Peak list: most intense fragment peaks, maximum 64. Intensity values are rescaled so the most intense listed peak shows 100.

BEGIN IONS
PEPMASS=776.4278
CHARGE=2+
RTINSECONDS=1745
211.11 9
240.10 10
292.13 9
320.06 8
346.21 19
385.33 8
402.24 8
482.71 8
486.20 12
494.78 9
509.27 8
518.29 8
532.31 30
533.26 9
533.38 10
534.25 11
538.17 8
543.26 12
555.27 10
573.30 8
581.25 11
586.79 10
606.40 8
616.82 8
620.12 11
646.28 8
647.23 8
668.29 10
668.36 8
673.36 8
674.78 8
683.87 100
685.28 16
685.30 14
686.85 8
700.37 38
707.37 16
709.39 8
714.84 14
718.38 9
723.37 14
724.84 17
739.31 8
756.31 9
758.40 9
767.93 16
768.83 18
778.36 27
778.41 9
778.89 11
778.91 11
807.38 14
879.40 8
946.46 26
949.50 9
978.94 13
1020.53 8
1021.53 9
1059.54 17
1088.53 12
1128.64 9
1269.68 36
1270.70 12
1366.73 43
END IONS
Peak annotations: y(3) +QAK (346.21); y(5) +SV (532.31); y(7) +AD (718.38); y(9) +NN (946.46); y(10) +L (1059.54); y(12) +PL (1269.68); y(13) +P (1366.73); y(13)++ (683.87); b(5) (606.40); b(9) (1020.53); y(7)-H2O (700.37); parent-NH3++ (767.93); b(9) iso1 (1021.53)
Assignment: (cam)-KPPLLNNADSVQAK, good, 85%
Mods: carbamidomethylation on the N-terminus
Chemical formula: C67H114N20O22
Calculated mass: 1550.8417 Da
Matched intensity: 40%
Protein's organism: Homo sapiens
Order not shown by the fragments: P3-L4, A8-D9, S10-V11, Q12-K14

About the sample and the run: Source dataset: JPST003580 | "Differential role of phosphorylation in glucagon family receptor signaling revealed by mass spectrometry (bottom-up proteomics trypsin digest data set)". Organism: Homo sapiens. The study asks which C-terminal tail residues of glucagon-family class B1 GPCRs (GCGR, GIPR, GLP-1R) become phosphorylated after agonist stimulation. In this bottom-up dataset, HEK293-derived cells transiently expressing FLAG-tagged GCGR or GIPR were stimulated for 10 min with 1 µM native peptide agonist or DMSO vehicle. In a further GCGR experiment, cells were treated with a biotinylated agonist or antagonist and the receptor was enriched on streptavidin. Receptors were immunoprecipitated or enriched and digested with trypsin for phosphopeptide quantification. Experimental condition: strain: FreeStyle 293-F; material: cells; treatment: biotinylated GCGR agonist; dose: 1 µM; time: 10 min. Proteins were proteolysed with trypsin.